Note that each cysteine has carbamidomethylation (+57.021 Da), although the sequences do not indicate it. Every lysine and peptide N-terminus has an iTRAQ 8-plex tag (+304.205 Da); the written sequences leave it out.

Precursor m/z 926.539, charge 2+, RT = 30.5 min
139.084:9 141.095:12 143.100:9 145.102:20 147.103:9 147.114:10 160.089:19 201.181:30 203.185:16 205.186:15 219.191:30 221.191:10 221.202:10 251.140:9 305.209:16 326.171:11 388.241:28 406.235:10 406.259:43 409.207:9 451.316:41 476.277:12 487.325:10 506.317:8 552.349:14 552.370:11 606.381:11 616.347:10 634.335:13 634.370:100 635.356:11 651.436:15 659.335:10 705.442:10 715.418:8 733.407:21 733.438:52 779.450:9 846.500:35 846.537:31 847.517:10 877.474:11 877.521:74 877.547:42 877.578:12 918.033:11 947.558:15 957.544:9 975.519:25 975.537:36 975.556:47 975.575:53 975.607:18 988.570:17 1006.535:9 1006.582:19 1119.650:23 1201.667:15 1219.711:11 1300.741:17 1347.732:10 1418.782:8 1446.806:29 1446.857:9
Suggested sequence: TVEVLEPEVTK [99%]
Modifications: only the fixed ones
Formula: C69[13C]14H142N18[15N]2O26
Theoretical neutral mass: 1851.0815 Da
Explained intensity: 45%
Cleavages seen: 8 of 10
Neutral mass: 1851.063 Da
Order not shown by the fragments: V2-E3, P7-E8
Peak annotations:
139.084 9 unknown
141.095 12 unknown
143.100 9 unknown
145.102 20 unknown
147.103 9 unknown
147.114 10 unknown
160.089 19 unknown
201.181 30 unknown
203.185 16 unknown
205.186 15 unknown
219.191 30 unknown
221.191 10 unknown
221.202 10 unknown
251.140 9 unknown
305.209 16 unknown
326.171 11 PEV internal
388.241 28 unknown
406.235 10 unknown
406.259 43 b1
409.207 9 unknown
451.316 41 y1
476.277 12 unknown
487.325 10 b2-H2O
506.317 8 unknown
552.349 14 unknown
552.370 11 y2
606.381 11 a3
616.347 10 unknown
634.335 13 unknown
634.370 100 b3
635.356 11 unknown
651.436 15 y3
659.335 10 unknown
705.442 10 unknown
715.418 8 b4-H2O
733.407 21 unknown
733.438 52 b4
779.450 9 unknown
846.500 35 unknown
846.537 31 b5
847.517 10 unknown
877.474 11 unknown
877.521 74 y5
877.547 42 unknown
877.578 12 unknown
918.033 11 prec-NH3^2+
947.558 15 unknown
957.544 9 b6-H2O
975.519 25 unknown
975.537 36 unknown
975.556 47 unknown
975.575 53 b6
975.607 18 unknown
988.570 17 y6-H2O
1006.535 9 unknown
1006.582 19 y6
1119.650 23 y7
1201.667 15 b8
1219.711 11 unknown
1300.741 17 b9
1347.732 10 unknown
1418.782 8 unknown
1446.806 29 unknown
1446.857 9 y10

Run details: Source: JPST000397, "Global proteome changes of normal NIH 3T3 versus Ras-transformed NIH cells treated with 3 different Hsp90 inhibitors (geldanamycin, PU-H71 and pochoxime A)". The sample was prepared from Mus musculus. Digestion protease: trypsin. The mass spectrometer used for acquisition was TripleTOF 5600.